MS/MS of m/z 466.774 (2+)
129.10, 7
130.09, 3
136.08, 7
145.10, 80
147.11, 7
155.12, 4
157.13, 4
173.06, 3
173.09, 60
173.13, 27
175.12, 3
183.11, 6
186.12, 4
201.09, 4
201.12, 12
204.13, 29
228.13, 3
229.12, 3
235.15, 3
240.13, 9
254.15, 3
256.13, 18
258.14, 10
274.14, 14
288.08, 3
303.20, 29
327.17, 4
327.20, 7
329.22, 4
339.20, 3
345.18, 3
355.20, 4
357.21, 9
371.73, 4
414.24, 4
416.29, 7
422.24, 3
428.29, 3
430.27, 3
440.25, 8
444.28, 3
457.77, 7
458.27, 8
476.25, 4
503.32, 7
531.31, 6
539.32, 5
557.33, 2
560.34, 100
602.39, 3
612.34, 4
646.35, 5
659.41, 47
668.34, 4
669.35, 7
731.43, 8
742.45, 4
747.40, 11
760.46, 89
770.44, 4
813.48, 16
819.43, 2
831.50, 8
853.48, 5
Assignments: [(147.11, "y1"), (204.13, "y2"), (303.20, "y3"), (416.29, "y4"), (503.32, "y5"), (560.34, "y6"), (659.41, "y7"), (760.46, "y8"), (831.50, "y9"), (173.09, "b2"), (274.14, "b3"), (129.10, "y1-H2O"), (130.09, "y1-NH3"), (186.12, "y2-H2O"), (742.45, "y8-H2O"), (371.73, "y8-H2O 2+"), (813.48, "y9-H2O"), (256.13, "b3-H2O"), (355.20, "b4-H2O"), (612.34, "b7-H2O"), (145.10, "a2"), (457.77, "p-H2O 2+"), (173.13, "int. TV-CO"), (183.11, "int. TV-H2O"), (201.12, "int. TV"), (240.13, "int. TVG-H2O"), (258.14, "int. TVG"), (345.18, "int. TVGS"), (357.21, "int. VGSI"), (458.27, "p-H2O 2+ M+1")]
Proposed peptide: TATVGSIVGK
Match probability: 0.99
Modifications: none | Chemical formula: C40H73N11O14 | Monoisotopic mass: 931.5338 Da | Cleavages seen: 9 of 9 | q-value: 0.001 | Protein: Phosphate carrier protein, mitochondrial (LOC113492332, A0A7E5VBD8) | Observed mass: 931.533 Da

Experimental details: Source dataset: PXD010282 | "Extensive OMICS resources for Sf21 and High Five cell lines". Species listed for the study: Spodoptera frugiperda and Trichoplusia ni. The sample: strain: High Five; material: cells; extract: tryptic peptides, high pH reversed-phase prefractionated; method: MaxQuant Andromeda peak list, HCD FTMS. Protease for the digest: trypsin. Fragments with a clear isotope pattern were recalculated as singly charged ions.